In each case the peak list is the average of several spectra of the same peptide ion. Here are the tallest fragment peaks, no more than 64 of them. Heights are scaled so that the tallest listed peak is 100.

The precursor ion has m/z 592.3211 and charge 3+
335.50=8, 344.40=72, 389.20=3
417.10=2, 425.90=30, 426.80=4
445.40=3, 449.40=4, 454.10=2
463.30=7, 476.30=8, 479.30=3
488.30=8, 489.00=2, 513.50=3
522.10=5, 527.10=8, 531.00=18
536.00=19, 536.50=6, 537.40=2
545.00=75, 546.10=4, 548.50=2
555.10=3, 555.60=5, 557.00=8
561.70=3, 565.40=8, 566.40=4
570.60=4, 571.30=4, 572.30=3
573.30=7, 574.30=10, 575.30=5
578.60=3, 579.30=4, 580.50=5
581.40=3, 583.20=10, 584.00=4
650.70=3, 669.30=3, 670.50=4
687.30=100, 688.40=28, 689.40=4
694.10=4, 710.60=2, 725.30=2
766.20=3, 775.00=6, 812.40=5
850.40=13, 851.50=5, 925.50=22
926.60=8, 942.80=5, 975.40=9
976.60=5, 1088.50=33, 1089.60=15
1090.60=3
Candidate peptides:
  LIHLTSFLYPNSVDR: high
Modifications: none
Calculated monoisotopic mass: 1773.9414 Da
Intensity explained: 67%
Cleavages seen: 6 of 14
Protein: tRNA-specific adenosine deaminase subunit tad2 (tad2, O94642)
Position in protein: 43-57
Organism: Schizosaccharomyces pombe
Order taken from the database: H3-F7, P10-N11, V13-R15
Fragment annotation: {"y6++": 344.40, "y3": 389.20, "y7++": 425.90, "b8++": 463.30, "y4": 476.30, "b9-H2O++": 536.00, "b9++": 545.00, "y6-H2O": 669.30, "y6": 687.30, "y6 isotope": 688.40, "y13++": 775.00, "b7": 812.40, "y7": 850.40, "y7 isotope": 851.50, "b8": 925.50, "b8 isotope": 926.60, "b9": 1088.50, "b9 isotope": 1089.60}

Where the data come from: Species: Schizosaccharomyces pombe. Spectra were acquired by CID fragmentation. Fragment tolerance: 0.5 m/z.